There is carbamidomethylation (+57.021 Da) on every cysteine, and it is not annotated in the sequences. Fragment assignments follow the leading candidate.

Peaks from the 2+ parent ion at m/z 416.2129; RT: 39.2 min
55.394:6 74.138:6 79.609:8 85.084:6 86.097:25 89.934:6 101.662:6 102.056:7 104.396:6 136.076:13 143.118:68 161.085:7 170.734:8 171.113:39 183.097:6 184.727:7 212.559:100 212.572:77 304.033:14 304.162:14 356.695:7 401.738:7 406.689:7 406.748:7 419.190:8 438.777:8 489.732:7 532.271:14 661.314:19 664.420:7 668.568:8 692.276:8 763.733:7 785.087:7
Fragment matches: 143.118 is a2, 171.113 is b2, 86.097 is L/I immonium, 661.314 is y5, 532.271 is y4, 304.162 is y2, 419.190 is y3, 102.056 is E immonium
Putative peptide: GLELDER
Match probability: 98%
Mods: none | Precursor error: -2.6 ppm | Backbone bonds with an ion: 4 of 6 | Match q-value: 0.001 | From protein: Pyridoxal phosphate phosphatase phospho2 (CNAG_04236, J9VRU6) | Location: 212-218 | Organism: Cryptococcus neoformans | Observed mass: 830.411 Da

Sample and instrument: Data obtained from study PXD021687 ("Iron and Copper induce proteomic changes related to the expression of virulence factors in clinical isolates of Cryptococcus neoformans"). Species of origin: Cryptococcus neoformans VNI. Experimental condition: strain: clinical isolate 2807 (VNI); material: cytoplasmic protein extract of yeast cells; medium: minimal medium. Digestion: trypsin. The mass spectrometer was Q Exactive HF.